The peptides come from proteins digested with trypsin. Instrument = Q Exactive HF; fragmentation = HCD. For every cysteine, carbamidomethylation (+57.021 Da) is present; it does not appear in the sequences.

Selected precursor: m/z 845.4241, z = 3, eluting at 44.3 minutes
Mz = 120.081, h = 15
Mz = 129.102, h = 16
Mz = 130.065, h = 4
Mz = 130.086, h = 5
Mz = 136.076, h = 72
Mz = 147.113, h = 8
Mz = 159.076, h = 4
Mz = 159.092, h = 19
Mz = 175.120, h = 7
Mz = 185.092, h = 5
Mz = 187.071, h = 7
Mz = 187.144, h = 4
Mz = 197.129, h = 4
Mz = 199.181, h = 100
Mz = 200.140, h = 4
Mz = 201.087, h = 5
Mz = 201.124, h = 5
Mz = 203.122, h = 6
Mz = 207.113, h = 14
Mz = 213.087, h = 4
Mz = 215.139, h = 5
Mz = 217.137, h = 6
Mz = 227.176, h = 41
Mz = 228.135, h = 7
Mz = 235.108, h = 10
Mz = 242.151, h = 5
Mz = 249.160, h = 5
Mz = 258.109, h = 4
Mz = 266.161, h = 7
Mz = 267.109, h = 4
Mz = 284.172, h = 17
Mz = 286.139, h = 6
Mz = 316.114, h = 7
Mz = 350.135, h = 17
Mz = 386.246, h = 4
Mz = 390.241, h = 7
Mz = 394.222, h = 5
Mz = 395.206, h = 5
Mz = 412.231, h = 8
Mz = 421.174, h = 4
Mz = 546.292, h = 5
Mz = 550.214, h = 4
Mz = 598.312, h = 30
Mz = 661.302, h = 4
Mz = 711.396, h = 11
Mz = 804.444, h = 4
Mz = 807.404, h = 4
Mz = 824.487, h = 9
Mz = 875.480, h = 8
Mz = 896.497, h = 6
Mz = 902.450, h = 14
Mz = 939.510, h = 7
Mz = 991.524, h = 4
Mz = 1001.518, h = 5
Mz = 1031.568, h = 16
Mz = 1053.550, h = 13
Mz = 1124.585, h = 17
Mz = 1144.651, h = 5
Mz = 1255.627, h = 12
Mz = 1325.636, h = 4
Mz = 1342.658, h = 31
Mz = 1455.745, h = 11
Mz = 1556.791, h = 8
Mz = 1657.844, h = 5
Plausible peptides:
1) LIYADAETTTLSMANDLIWQHK - 99%
PTMs: none | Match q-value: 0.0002 | Precursor neutral mass: 2533.250 Da | Stretches of unproven order: A4-T8
Fragment assignments:
- y1-H2O, 129.102
- y1-NH3, 130.086
- immonium Y, 136.076
- y1, 147.113
- int(AD-CO), 159.076
- immonium W, 159.092
- int(AD), 187.071
- int(TL-CO), 187.144
- int(TL-H2O), 197.129
- a2, 199.181
- int(AE), 201.087
- int(LS), 201.124
- int(YA-CO), 207.113
- int(TL), 215.139
- b2, 227.176
- int(YA), 235.108
- int(ADA), 258.109
- y2-H2O, 266.161
- y2, 284.172
- int(DAE), 316.114
- int(YAD), 350.135
- b3, 390.241
- y3-H2O, 394.222
- y3-NH3, 395.206
- y3, 412.231
- int(YADA), 421.174
- y4, 598.312
- y5, 711.396
- y6, 824.487
- y7, 939.510
- y8, 1053.550
- y9, 1124.585
- y10, 1255.627
- y11-NH3, 1325.636
- y11, 1342.658
- y12, 1455.745
- y13, 1556.791
- y14, 1657.844